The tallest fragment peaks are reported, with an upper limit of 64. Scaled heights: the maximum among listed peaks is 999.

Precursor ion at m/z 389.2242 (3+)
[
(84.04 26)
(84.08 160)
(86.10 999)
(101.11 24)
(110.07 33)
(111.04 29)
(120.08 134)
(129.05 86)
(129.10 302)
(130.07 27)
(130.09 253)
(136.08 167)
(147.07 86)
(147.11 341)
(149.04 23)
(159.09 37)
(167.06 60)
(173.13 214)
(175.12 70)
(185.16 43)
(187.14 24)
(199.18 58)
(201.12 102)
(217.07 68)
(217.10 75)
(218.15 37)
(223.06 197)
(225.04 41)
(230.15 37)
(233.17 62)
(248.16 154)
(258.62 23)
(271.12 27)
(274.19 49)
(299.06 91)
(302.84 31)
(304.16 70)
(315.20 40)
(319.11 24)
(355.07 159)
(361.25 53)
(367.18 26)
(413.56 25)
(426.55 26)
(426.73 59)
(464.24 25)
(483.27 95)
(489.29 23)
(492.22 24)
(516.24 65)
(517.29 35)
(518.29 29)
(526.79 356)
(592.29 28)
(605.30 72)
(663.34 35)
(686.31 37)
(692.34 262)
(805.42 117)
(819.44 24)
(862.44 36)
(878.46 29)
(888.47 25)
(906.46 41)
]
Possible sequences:
1. ISLYRGDITK | 99%
Modified residues: none
Share of listed intensity explained: 57%
Bond coverage: 6 of 9
Protein: ADP-ribose glycohydrolase MACROD1 (Macrod1, Q922B1)
Position in protein: 152-161
Organism: Mus musculus
Stretches of unproven order: Y4-D7
Fragment ions:
84.08: immonium K-NH3
86.10: immonium L/I
101.11: immonium K
129.10: y1-H2O
130.09: y1-NH3
136.08: immonium Y
147.11: y1
173.13: a2
201.12: b2
230.15: y2-H2O
248.16: y2
361.25: y3
426.73: y7^2
483.27: y8^2
492.22: internal YRGD
526.79: y9^2
805.42: b7

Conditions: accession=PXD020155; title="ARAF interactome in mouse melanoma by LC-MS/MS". Derived from Mus musculus. NP40 lysis; anti-ARAF immunoprecipitation with protein-A magnetic beads; on-bead trypsin/LysC digestion; C18 StageTip desalting; nanoLC on a 50 cm C18 column; Q Exactive HF-X, data-dependent top-20 HCD, label-free. Experimental condition: strain: NRAS-mutated mouse melanoma cells; material: cultured melanoma cells; medium: HAM F-12 with 10% fetal bovine serum; extract: anti-ARAF immunoprecipitation, on-bead tryptic digest. Proteins were proteolysed with trypsin. How were the spectra acquired? On Q Exactive HF-X, using HCD.